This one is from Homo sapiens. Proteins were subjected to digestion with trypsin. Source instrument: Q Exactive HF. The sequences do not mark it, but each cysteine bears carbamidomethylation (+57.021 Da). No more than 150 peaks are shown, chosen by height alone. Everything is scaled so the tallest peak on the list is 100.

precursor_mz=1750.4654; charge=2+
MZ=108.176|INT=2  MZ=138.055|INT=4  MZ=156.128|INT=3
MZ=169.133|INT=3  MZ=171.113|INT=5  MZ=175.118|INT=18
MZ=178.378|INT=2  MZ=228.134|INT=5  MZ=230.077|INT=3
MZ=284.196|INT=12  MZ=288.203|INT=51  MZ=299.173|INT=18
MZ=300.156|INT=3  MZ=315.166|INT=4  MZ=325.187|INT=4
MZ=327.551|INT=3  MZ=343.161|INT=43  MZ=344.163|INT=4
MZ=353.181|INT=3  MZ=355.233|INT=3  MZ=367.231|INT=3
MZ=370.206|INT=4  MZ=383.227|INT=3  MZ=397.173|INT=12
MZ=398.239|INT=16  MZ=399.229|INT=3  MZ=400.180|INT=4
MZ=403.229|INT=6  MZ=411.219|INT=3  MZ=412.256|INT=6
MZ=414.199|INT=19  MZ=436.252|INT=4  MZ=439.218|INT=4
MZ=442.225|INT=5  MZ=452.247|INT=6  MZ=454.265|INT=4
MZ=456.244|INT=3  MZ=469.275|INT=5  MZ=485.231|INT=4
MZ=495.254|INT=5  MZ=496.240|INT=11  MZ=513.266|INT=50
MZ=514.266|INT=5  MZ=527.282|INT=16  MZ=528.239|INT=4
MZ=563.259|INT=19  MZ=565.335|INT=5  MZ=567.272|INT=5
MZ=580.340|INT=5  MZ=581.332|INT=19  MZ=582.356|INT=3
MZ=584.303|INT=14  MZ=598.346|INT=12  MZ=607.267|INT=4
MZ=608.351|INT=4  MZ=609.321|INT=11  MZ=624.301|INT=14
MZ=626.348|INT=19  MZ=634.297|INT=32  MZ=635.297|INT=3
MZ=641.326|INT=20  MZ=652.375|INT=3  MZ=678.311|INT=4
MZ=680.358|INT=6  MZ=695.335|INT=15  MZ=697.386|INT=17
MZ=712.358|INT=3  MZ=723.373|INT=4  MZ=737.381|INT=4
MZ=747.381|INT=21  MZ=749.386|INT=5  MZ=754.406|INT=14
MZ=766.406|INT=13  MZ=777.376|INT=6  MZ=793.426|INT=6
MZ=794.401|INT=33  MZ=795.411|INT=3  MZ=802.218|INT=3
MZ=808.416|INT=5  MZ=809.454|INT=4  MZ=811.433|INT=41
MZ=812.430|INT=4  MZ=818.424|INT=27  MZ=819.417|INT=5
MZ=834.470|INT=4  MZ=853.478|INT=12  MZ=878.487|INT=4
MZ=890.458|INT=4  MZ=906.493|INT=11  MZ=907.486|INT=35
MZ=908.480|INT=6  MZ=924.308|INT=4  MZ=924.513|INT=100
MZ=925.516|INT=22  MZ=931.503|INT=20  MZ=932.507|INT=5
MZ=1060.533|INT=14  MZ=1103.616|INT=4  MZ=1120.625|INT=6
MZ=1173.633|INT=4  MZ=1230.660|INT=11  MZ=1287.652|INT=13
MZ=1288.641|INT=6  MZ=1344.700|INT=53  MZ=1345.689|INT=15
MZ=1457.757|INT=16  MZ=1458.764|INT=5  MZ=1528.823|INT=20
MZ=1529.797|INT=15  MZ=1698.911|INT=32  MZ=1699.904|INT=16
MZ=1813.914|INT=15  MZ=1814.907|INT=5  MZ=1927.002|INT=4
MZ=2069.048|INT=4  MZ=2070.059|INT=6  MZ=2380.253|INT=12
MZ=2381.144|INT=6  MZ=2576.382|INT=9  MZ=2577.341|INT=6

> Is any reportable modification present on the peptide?
No modification to report.

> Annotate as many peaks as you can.
175.118 y1, 288.203 y2, 403.229 y3, 563.259 y4, 634.297 y5, 747.381 y6, 818.424 y7, 931.503 y8, 1060.533 y9, 1173.633 y10, 1230.660 y11, 1287.652 y12, 1344.700 y13, 1457.757 y14, 1528.823 y15, 1698.911 y17, 1813.914 y18, 907.486 y18²⁺, 1927.002 y19, 2380.253 y24, 2576.382 y26, 171.113 b2, 284.196 b3, 398.239 b4, 513.266 b5, 626.348 b6, 697.386 b7, 811.433 b8, 924.513 b9, 1120.625 b11, 495.254 b5-H2O, 496.240 b5-NH3, 608.351 b6-H2O, 609.321 b6-NH3, 680.358 b7-NH3, 793.426 b8-H2O, 794.401 b8-NH3, 906.493 b9-H2O, 1103.616 b11-NH3, 228.134 int IN, 230.077 int ND, 299.173 int IAN, 300.156 int DIA, 325.187 int NLP, 343.161 int IND, 355.233 int GLAL, 383.227 int PTIA, 412.256 int IANL, 414.199 int NDIA, 442.225 int VIND, 454.265 int PTIAA, 456.244 int INDI, 344.163 int IND+i, 514.266 b5+i, 635.297 y5+i, 795.411 b8-NH3+i, 812.430 b8+i, 925.516 b9+i, 932.507 y8+i, 1458.764 y14+i, 1699.904 y17+i, 1814.907 y18+i

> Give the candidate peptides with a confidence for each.
AVINDIANLPVPTIAAIDGLALGGGLELALACDIR - firm, 99%